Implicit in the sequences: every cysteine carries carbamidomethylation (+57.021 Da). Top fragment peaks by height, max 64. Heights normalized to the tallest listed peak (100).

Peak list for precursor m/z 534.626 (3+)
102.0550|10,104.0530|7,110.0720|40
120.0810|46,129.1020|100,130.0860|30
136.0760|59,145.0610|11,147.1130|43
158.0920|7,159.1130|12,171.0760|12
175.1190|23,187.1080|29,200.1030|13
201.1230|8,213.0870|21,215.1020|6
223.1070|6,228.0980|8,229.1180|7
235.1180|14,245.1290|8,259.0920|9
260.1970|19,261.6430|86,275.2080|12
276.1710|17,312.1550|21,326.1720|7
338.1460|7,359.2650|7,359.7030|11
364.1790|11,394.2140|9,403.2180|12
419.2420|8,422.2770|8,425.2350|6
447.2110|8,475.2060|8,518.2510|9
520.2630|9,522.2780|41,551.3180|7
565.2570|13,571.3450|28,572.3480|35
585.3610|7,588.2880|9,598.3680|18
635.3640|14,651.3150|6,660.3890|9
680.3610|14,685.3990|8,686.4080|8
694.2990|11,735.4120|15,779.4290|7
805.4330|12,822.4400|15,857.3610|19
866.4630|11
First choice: HRLDITSVEEFKK
Assignment confidence: 99%
Explained intensity: 45%
Protein: T-complex protein 1 subunit epsilon (NCU03980, Q7RXK1)
Organism: Neurospora crassa
Neutral mass: 1600.856 Da
Peak annotations: y1-H2O (129.1020); b4++ (261.6430); imm(F) (120.0810); y1 (147.1130); b4 (522.2780); imm(H) (110.0720); y1-NH3 (130.0860); b5 (635.3640); y5 (680.3610); y2 (275.2080); b7-H2O (805.4330); b7-H2O++ (403.2180); b6-H2O++ (359.7030); y7 (866.4630); imm(E) (102.0550); y3 (422.2770); y6 (779.4290); y4 (551.3180)

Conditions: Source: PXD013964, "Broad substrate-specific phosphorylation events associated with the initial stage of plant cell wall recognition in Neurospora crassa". The sample material stems from Neurospora crassa. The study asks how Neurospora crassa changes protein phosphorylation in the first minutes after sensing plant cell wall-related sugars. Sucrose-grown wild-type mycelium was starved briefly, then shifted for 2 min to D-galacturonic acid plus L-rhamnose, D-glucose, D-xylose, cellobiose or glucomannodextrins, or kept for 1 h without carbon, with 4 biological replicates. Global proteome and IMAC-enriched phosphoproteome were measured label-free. Sample conditions: strain: FGSC 2489; genotype: wild type; medium: Vogel's salts, pre-grown on 2% sucrose; treatment: glucomannodextrins; dose: 2 mM; time: 2 minute. Proteolysis was carried out with trypsin. Instrument: Q Exactive.